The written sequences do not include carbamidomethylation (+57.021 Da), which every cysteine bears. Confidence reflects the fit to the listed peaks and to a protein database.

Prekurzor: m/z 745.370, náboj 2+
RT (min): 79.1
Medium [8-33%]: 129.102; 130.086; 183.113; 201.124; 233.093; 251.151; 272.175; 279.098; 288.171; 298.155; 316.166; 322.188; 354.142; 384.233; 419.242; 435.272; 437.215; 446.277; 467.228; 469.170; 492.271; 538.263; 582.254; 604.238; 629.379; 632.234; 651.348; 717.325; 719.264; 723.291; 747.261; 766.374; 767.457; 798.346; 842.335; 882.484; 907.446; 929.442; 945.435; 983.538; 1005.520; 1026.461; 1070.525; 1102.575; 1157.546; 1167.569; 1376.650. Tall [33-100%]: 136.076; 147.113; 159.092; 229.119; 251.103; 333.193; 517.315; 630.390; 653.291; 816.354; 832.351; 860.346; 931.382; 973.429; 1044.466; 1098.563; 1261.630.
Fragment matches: [(136.076, "Imm-Y"), (1044.466, "b9+"), (860.346, "b7+"), (159.092, "Imm-W"), (1098.563, "y9+"), (333.193, "y2+"), (832.351, "a7+"), (517.315, "y4+"), (251.103, "int(DY-CO)"), (1261.630, "y10+"), (147.113, "y1+"), (973.429, "b8+"), (229.119, "b2+"), (767.457, "y6+"), (201.124, "a2+"), (130.086, "y1-NH3+"), (129.102, "y1-H2O+"), (279.098, "int(DY)"), (469.170, "int(DTDH)"), (983.538, "y8+"), (354.142, "int(TDH)"), (1157.546, "b10+"), (882.484, "y7+"), (437.215, "int(DHIA)"), (945.435, "a8+"), (316.166, "y2-NH3+"), (1026.461, "b9-H2O+"), (446.277, "y3+"), (842.335, "b7-H2O+"), (492.271, "y8++"), (251.151, "int(HI)"), (435.272, "int(HIAL)"), (322.188, "int(HIA)"), (723.291, "b6+"), (1376.650, "y11+"), (384.233, "y6++"), (467.228, "int(TDHI)")]
Shortlist:
1. LDYDTDHIALWK 0.65
2. LDYDTDHIAIWK 0.35
Precursor neutral mass: 1488.725 Da

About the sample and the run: The study traces how sperm conjugation evolved across arthropods and uses comparative proteomics of spermatostyles (sperm conjugate structures) from true bugs to test for molecular convergence with beetles. Spermatostyles pooled from several males were prepared in two replicate samples per species, each split into four gel slices. Experimental condition: organism: Cuerna striata; material: spermatostyles (pooled from several males); extract: SDS-PAGE gel slice, in-gel tryptic digest; fraction: gel slice 2. The enzyme used for digestion was trypsin. Acquisition instrument: Orbitrap Fusion Lumos.